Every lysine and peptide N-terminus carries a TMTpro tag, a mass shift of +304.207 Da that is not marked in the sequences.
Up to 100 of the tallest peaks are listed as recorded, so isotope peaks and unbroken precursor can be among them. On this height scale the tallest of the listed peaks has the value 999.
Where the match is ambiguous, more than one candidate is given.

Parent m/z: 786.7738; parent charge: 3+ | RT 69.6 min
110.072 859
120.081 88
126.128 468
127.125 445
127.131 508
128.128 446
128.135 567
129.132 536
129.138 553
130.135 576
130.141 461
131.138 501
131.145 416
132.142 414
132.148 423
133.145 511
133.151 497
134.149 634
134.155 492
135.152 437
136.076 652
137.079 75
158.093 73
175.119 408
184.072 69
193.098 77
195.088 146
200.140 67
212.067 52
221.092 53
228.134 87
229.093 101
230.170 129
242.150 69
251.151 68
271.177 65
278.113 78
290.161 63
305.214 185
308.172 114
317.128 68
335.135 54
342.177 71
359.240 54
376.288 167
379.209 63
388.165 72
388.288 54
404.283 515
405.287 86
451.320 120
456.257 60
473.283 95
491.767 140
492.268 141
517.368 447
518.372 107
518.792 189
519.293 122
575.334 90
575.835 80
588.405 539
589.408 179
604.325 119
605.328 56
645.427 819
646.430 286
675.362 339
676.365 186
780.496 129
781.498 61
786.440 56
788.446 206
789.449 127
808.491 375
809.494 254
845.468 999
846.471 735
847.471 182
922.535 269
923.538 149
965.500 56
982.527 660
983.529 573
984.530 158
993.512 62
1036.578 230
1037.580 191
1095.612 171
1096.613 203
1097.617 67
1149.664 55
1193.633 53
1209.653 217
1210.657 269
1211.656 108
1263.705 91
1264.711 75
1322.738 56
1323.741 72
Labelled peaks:
110.072 imm H
126.128 reporter ion
127.125 reporter ion
127.131 reporter ion
128.128 reporter ion
128.135 reporter ion
129.132 reporter ion
129.138 reporter ion
130.135 reporter ion
130.141 reporter ion
131.138 reporter ion
131.145 reporter ion
132.142 reporter ion
132.148 reporter ion
133.145 reporter ion
133.151 reporter ion
134.149 reporter ion
134.155 reporter ion
135.152 reporter ion
136.076 imm Y
137.079 imm Y 13C
158.093 y1-NH3
175.119 y1
193.098 internal GY-CO
195.088 internal HG
200.140 internal NL-CO
221.092 internal GY
228.134 internal NL
229.093 internal NN
242.150 internal LAG
251.151 internal LH
271.177 y2-NH3
278.113 internal YN
305.214 cleaved tag
308.172 internal LHG
317.128 internal AMN
335.135 internal GYN
342.177 internal NNL
359.240 y3
376.288 a1
379.209 internal HGIA
388.165 internal AMNA
404.283 b1
405.287 b1 13C
456.257 y4-NH3
473.283 y4
491.767 y9^2+
492.268 y9^2+ 13C
517.368 b2
518.372 b2 13C
588.405 b3
589.408 b3 13C
604.325 y5
605.328 y5 13C
645.427 b4
646.430 b4 13C
675.362 y6
676.365 y6 13C
780.496 a5
781.498 a5 13C
788.446 y7
789.449 y7 13C
808.491 b5
809.494 b5 13C
845.468 y8
846.471 y8 13C
847.471 y8 13C2
922.535 b6
923.538 b6 13C
965.500 y9-NH3
982.527 y9
983.529 y9 13C
984.530 y9 13C2
1036.578 b7
1037.580 b7 13C
1095.612 y10
1096.613 y10 13C
1097.617 y10 13C2
1149.664 b8
1209.653 y11
1210.657 y11 13C
1211.656 y11 13C2
1263.705 b9
1264.711 b9 13C
1322.738 y12
1323.741 y12 13C
Assignment: VLAGYNNLNLHGIAMNAIR
How sure: 99%
PTMs: only the fixed ones; Intensity explained: 95%; Bond coverage: 17 of 18; From protein: Peroxisomal acyl-coenzyme A oxidase 2 (Acox2, Q9QXD1); Location: 109-127; Protein's organism: Mus musculus; Precursor neutral mass: 2357.300 Da

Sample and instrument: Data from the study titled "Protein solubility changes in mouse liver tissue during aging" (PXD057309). The sample was sourced from Mus musculus. The sample: run type: fraction series; material: liver; fraction: 15. Protease: trypsin. Mass spectrometer Orbitrap Exploris 480, fragmentation HCD.